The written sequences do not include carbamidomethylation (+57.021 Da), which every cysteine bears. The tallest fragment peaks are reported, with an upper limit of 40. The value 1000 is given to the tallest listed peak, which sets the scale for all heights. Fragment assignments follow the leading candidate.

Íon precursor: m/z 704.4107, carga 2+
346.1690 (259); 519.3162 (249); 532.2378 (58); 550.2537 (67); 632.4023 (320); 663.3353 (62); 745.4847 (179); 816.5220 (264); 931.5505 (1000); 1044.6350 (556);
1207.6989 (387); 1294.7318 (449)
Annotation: 519.3162 y5 | 632.4023 y6 | 663.3353 b6 | 745.4847 y7 | 816.5220 y8 | 931.5505 y9 | 1044.6350 y10 | 1207.6989 y11 | 1294.7318 y12
Match: ISYIDAILGTTLK
Probability: 0.99
Formula: C65H110N14O20
Explained intensity: 90%
Backbone bonds with an ion: 8 of 12
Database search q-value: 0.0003
Observed mass: 1406.807 Da

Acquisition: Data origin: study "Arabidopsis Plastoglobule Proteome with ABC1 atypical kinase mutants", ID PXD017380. The sample material stems from Arabidopsis thaliana. Proteolytic enzyme: trypsin. The experiment used Q Exactive as its mass spectrometer.